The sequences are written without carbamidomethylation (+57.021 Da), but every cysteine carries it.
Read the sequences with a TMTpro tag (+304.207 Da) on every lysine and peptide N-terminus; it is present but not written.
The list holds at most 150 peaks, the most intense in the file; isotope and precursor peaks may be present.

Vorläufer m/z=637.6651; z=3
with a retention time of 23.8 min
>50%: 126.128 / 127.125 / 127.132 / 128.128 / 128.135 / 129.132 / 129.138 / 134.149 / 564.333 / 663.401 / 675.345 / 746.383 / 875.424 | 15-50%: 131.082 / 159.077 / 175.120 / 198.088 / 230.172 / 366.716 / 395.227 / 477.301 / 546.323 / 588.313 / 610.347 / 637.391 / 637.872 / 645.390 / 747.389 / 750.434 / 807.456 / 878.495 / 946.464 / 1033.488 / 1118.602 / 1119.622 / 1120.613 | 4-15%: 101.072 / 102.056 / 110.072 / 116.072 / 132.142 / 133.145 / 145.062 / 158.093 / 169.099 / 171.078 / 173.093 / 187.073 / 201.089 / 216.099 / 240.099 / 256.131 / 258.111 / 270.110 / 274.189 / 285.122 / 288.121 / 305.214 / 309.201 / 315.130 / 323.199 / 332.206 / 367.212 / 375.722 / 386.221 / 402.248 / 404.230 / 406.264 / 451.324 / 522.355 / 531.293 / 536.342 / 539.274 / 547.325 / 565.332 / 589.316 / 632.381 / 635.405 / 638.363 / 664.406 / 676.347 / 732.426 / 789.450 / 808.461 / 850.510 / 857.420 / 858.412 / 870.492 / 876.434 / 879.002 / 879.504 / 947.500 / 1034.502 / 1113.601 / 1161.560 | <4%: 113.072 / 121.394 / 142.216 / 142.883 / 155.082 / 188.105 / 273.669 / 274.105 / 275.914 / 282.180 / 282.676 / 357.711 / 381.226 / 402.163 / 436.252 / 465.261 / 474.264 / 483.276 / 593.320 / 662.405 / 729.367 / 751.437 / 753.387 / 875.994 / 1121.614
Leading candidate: TASVSGASAEASGEQVR, probability 0.99
Precursor error: +3.6 ppm; Matched intensity: 78%; Backbone bonds with an ion: 16 of 16; Protein: Centrosomal protein of 170 kDa protein B (Cep170b, Q80U49); Protein positions: 369-385; Species: Mus musculus; Order taken from the database: none
Peaks accounted for: 175.120 (y1) | 274.189 (y2) | 402.248 (y3) | 531.293 (y4) | 588.313 (y5) | 675.345 (y6) | 746.383 (y7) | 875.424 (y8) | 946.464 (y9) | 1033.488 (y10) | 1161.560 (y12) | 406.264 (b1) | 477.301 (b2) | 564.333 (b3) | 663.401 (b4) | 750.434 (b5) | 807.456 (b6) | 878.495 (b7) | 158.093 (y1-NH3) | 857.420 (y8-H2O) | 546.323 (b3-H2O) | 645.390 (b4-H2O) | 732.426 (b5-H2O) | 789.450 (b6-H2O) | 536.342 (a3) | 635.405 (a4) | 131.082 (internal-AS-CO) | 145.062 (internal-SG) | 159.077 (internal-AS) | 173.093 (internal-AE-CO) | 187.073 (internal-GE) | 198.088 (internal-SGA-H2O) | 201.089 (internal-AE) | 216.099 (internal-SGA) | 240.099 (internal-EQ-H2O) | 258.111 (internal-EQ) | 270.110 (internal-SAE-H2O) | 274.105 (internal-SGE) | 288.121 (internal-SAE) | 315.130 (internal-GEQ) | 402.163 (internal-SGEQ) | 101.072 (immonium Q) | 102.056 (immonium E) | 305.214 (whole tag) | 126.128 (reporter ion) | 127.125 (reporter ion) | 127.132 (reporter ion) | 128.128 (reporter ion) | 128.135 (reporter ion) | 129.132 (reporter ion) | 129.138 (reporter ion) | 132.142 (reporter ion) | 133.145 (reporter ion) | 134.149 (reporter ion) | 547.325 (b3-H2O isotope) | 565.332 (b3 isotope) | 589.316 (y5 isotope) | 664.406 (b4 isotope) | 676.347 (y6 isotope) | 747.389 (y7 isotope) | 751.437 (b5 isotope) | 808.461 (b6 isotope) | 876.434 (y8 isotope) | 879.504 (b7 isotope)

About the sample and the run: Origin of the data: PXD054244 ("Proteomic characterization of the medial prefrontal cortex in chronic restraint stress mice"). Taxonomy: Mus musculus. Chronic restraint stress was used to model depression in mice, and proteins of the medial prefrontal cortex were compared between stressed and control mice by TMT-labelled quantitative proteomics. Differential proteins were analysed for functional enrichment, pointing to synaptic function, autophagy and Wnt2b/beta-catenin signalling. The sample: material: medial prefrontal cortex. Digestion: trypsin. Acquired on Orbitrap Fusion Lumos.